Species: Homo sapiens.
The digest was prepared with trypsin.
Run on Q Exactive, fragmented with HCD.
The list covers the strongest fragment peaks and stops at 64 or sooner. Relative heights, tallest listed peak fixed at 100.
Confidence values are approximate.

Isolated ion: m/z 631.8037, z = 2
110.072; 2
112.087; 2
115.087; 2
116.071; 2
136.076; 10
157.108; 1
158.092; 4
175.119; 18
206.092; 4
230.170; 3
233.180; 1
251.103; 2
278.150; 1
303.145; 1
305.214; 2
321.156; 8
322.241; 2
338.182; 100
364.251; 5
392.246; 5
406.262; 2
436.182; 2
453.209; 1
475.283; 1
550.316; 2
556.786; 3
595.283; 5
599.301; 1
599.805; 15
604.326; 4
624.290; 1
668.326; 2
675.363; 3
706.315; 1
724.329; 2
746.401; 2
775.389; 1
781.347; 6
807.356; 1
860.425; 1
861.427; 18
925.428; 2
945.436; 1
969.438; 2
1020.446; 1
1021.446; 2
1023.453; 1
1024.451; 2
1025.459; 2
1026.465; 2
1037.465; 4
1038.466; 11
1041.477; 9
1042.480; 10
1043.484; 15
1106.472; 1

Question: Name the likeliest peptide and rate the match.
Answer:
  [+304.2071]-SM[+15.9949]EAADYR [firm]

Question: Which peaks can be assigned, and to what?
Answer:
immonium R-NH3	112.087
immonium Y	136.076
y1-H2O	157.108
y1-NH3	158.092
y1	175.119
tag ion	305.214
y2-NH3	321.156
y2	338.182
a1	364.251
b1	392.246
y7 2+	436.182
y3	453.209
b2-CH4SO	475.283
y5	595.283
p-CH4SO 2+	599.805
b3-CH4SO	604.326
b3	668.326
b4-CH4SO	675.363
y6-H2O	706.315
y6	724.329
b5-CH4SO	746.401
b6-CH4SO	861.427
b6	925.428

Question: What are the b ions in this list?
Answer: b1, b3 and b6.

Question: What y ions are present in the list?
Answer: y1, y2, y3, y5, y6 and y7.